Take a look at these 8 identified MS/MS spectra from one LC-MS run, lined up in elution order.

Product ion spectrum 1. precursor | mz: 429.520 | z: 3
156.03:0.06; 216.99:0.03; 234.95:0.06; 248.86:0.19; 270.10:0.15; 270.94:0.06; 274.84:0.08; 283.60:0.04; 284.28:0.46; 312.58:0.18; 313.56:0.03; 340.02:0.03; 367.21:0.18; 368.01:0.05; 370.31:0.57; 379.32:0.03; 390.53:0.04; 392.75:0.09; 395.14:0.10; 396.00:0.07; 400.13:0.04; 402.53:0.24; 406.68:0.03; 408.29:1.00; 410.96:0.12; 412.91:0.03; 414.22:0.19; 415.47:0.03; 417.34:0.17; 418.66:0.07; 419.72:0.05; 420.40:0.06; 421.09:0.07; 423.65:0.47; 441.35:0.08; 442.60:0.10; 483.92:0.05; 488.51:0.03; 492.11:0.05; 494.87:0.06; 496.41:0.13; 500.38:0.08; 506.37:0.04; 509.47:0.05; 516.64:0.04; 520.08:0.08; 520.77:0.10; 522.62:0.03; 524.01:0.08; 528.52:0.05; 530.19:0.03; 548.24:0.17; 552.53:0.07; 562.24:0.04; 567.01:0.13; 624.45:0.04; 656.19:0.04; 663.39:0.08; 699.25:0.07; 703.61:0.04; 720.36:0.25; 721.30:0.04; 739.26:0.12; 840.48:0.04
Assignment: [+229.1629]-HEAGDMM[+15.9949]GGH (confidence 95%)
What each peak is: 370.31 b5^2+, 423.65 precursor-H2O^3+, 284.28 b3^2+, 720.36 y7, 248.86 b2^2+, 367.21 b1, 312.58 b4^2+, 417.34 y4, 548.24 y5, 270.10 y3, 496.41 b2, 739.26 b5, 274.84 y5^2+, 500.38 b7-H2O^2+, 663.39 y6, 156.03 y1, 509.47 b7^2+, 368.01 b1 iso1, 721.30 y7 iso1, 624.45 b4

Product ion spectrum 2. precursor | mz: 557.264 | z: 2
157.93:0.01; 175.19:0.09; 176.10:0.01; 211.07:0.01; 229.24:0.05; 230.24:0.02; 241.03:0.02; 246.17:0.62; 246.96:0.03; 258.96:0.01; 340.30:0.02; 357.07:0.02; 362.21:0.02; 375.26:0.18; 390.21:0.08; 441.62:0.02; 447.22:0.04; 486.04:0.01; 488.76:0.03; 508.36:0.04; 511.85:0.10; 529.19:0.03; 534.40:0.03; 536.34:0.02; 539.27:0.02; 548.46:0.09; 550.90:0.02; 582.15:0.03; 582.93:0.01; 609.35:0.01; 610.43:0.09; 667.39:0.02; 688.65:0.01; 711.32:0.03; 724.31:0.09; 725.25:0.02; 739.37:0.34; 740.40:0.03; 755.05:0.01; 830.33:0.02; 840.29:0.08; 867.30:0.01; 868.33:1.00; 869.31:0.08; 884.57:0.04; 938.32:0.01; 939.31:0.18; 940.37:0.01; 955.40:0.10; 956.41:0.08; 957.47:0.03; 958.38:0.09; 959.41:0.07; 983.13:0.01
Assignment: [+229.1629]-C[+57.0215]GYEEAR (confidence 99%)
What each peak is: 868.33 b5, 246.17 y2, 739.37 b4, 939.31 b6, 375.26 y3, 610.43 b3, 724.31 y6, 548.46 precursor-H2O^2+, 175.19 y1, 390.21 b1, 869.31 b5 iso1, 840.29 a5, 229.24 y2-NH3, 447.22 b2, 711.32 a4, 582.15 a3, 740.40 b4 iso1, 362.21 a1, 667.39 y5, 725.25 y6 iso1, 940.37 b6 iso1

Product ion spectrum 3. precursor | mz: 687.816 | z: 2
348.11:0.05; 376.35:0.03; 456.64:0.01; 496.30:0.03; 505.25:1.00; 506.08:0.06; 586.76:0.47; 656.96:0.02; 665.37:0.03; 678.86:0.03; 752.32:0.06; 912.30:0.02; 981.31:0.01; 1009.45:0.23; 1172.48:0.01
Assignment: TTYPC[+57.0215]SC[+57.0215]EK[+229.1629] (confidence 99%)
What each peak is: 505.25 y2, 586.76 y7^2+, 1009.45 y6, 752.32 y4, 506.08 y2 iso1, 348.11 b3-H2O, 678.86 precursor-H2O^2+, 665.37 y3, 376.35 y1, 496.30 y6-H2O^2+, 981.31 b8-H2O, 1172.48 y7

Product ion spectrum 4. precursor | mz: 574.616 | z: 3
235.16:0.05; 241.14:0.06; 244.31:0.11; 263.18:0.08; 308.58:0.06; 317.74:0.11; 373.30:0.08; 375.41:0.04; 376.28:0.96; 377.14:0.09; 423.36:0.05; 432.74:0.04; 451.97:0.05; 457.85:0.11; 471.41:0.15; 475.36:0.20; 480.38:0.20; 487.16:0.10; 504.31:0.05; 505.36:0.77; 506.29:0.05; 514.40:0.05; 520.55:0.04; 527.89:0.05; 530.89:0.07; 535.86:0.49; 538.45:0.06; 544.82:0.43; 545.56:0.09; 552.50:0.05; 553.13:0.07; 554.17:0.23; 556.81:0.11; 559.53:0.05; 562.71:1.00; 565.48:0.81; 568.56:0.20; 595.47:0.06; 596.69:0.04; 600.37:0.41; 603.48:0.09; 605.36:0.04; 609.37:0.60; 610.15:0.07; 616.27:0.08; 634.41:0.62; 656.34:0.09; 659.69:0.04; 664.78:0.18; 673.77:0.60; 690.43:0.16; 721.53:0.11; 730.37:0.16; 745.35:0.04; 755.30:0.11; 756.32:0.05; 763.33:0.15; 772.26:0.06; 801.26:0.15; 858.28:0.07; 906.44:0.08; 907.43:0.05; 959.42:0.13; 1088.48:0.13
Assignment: YVLHC[+57.0215]QGTEEEK[+229.1629] (confidence 99%)
What each peak is: 376.28 y1, 505.36 y2, 634.41 y3, 673.77 y9^2+ or b11^2+, 609.37 b10^2+, 535.86 b9-H2O^2+, 544.82 b9^2+, 600.37 b10-H2O^2+, 480.38 b8^2+, 664.78 b11-H2O^2+ or y9-H2O^2+, 730.37 y10^2+, 471.41 b8-H2O^2+, 763.33 y4, 801.26 b6, 1088.48 b9, 959.42 b8, 721.53 y10-H2O^2+, 317.74 y3^2+, 377.14 y1 iso1, 263.18 b2, 616.27 y3-H2O, 858.28 b7, 506.29 y2 iso1, 235.16 a2, 432.74 y5^2+, 605.36 y8^2+, 745.35 y4-H2O

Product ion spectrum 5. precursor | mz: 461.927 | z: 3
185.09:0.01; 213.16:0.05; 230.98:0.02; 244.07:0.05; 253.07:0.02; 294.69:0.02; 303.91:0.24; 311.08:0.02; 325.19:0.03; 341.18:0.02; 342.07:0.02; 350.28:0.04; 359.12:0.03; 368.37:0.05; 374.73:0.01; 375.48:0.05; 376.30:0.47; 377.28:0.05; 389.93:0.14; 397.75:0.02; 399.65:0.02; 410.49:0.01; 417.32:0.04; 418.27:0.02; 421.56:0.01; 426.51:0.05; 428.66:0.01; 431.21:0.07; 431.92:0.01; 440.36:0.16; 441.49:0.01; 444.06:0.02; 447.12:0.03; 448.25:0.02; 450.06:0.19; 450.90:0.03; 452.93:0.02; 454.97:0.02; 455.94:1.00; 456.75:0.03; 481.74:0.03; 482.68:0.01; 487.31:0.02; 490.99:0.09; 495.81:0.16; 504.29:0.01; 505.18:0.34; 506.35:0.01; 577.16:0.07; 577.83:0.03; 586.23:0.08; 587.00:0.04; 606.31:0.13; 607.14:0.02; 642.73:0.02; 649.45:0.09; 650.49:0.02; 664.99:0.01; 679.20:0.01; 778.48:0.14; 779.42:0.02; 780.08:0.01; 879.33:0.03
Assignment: VIDHAIETEK[+229.1629] (confidence 98%)
What each peak is: 455.94 precursor-H2O^3+, 376.30 y1, 505.18 y2 or b9^2+, 303.91 y3^2+, 495.81 b9-H2O^2+, 440.36 b8^2+, 389.93 b7^2+, 778.48 b7, 606.31 y3, 649.45 b6, 586.23 y8^2+, 213.16 b2, 368.37 y4^2+, 377.28 y1 iso1, 879.33 b8, 325.19 b6^2+, 650.49 b6 iso1, 779.42 b7 iso1, 607.14 y3 iso1

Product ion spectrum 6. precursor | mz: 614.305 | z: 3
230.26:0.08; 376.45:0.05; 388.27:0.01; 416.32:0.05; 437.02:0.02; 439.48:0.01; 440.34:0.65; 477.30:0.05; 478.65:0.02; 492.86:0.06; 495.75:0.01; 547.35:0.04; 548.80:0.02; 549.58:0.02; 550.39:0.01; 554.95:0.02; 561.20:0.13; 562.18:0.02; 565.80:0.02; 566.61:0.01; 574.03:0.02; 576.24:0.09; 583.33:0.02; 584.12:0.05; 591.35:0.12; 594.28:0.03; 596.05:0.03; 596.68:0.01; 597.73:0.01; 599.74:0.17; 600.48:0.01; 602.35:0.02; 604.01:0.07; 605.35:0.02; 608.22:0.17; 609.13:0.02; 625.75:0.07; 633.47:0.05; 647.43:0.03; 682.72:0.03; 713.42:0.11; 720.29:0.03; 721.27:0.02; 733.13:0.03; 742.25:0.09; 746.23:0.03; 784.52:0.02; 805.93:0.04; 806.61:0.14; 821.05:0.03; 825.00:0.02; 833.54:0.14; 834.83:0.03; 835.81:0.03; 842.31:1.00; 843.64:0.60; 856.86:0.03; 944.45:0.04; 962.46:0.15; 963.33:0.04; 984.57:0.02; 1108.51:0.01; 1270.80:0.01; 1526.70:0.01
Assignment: [+229.1629]-WC[+57.0215]AVSEHENTK[+229.1629] with a sodium ion in place of a proton (+21.982 Da); the site is not settled (confidence 90%)
What each peak is: 440.34 y5^2+, 608.22 precursor-H2O^3+, 962.46 b6, 833.54 b5, 591.35 y3, 713.42 y10^2+, 742.25 y4, 576.24 b2, 625.75 b8^2+, 416.32 b1, 633.47 y9^2+, 477.30 y2, 376.45 y1, 944.45 b6-H2O, 963.33 b6 iso1, 647.43 b3, 746.23 b4, 682.72 b9^2+

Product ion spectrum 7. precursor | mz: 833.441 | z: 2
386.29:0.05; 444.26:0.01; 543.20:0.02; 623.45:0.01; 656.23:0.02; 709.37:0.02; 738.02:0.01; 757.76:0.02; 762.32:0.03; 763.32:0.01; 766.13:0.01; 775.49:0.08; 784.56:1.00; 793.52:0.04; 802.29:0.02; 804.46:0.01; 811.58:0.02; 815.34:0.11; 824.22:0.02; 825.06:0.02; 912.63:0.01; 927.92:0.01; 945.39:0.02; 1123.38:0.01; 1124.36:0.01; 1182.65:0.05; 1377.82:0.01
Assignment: [+229.1629]-TLVITSTPAS[+79.9663]PNR (confidence 90%)
What each peak is: 784.56 precursor-H3PO4^2+, 1182.65 b10-H3PO4, 386.29 y3, 543.20 b3, 811.58 y8-H3PO4

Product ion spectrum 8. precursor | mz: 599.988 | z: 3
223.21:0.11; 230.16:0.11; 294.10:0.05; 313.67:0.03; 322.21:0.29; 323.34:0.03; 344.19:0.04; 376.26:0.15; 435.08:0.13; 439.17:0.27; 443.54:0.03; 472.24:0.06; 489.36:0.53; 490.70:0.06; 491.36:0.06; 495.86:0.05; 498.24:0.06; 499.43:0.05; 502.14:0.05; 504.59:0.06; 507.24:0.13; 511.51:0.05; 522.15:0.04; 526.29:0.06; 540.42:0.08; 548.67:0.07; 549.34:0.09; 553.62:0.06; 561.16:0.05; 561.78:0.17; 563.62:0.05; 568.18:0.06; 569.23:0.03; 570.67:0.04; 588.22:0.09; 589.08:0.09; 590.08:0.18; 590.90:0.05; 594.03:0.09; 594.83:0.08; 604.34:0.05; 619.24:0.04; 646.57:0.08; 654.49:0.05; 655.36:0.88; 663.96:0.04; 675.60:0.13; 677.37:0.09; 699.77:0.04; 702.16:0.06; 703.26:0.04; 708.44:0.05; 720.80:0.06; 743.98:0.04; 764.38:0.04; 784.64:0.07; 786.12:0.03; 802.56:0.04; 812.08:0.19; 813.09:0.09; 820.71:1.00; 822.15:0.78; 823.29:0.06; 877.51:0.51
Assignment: [+229.1629]-NQWQLSADDLK[+229.1629] plus a sodium ion in place of a proton (+21.982 Da), site not determined (confidence 90%)
What each peak is: 655.36 b9^2+, 489.36 y2, 561.78 y8-H2O^2+, 376.26 y1, 507.24 y7^2+, 594.03 precursor-H2O^3+, 472.24 b2, 663.96 y9^2+, 344.19 b1

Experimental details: Species in the dataset: Homo sapiens and Mus musculus. Sorted reticulocytes lysed in urea, reduced/alkylated, chloroform-methanol precipitated, Trypsin/LysC digested, TMT labeled, pooled, basic pH reversed-phase fractionated (12 fractions), nanoLC on Accucore C18, Orbitrap Lumos/Ascend with FAIMS in SPS-MS3 mode. The sample: material: sorted blood reticulocytes; method: TMT multiplexed, SPS-MS3 with FAIMS; fraction: BPRP fraction 05. The peptides result from digestion with trypsin. The technique used to fragment the peptides was CID. Fragments were measured at unit resolution, so match them within 0.5 m/z.